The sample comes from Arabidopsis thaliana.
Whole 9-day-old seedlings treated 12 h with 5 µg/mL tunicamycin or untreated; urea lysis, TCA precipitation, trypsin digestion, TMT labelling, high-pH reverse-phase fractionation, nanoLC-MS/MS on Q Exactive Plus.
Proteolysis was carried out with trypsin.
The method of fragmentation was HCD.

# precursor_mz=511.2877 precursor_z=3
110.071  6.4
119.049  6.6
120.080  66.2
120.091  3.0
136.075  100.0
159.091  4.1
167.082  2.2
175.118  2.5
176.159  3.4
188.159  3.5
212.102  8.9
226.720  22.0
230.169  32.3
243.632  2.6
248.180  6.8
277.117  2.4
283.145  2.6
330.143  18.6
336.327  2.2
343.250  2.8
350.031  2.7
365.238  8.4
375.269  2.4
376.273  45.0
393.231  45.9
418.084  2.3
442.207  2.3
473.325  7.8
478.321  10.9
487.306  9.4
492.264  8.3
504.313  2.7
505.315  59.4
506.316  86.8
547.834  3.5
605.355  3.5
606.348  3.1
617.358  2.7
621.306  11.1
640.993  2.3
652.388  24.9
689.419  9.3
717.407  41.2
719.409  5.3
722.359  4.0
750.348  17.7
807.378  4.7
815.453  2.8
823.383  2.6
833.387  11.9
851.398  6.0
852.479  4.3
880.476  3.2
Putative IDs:
1. (tmt)-YIPNYFEK(tmt) (prob. 99%)
Modified residues: a TMT 6/10/11-plex tag on the N-terminus and a TMT 6/10/11-plex tag on K8
Precursor mass error: -4.9 ppm
Explained intensity: 74%
Cleavages seen: 6 of 7
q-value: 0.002
Residues the ladder does not order: P3-N4
Assigned peaks:
mz,ion
120.080,Imm-F
136.075,Imm-Y
212.102,internal PN
230.169,intact tag
277.117,internal FE
365.238,a1
376.273,y1
393.231,b1
478.321,a2
487.306,y2-H2O
505.315,y2
506.316,b2
652.388,y3
689.419,a4
717.407,b4
815.453,y4
852.479,a5
880.476,b5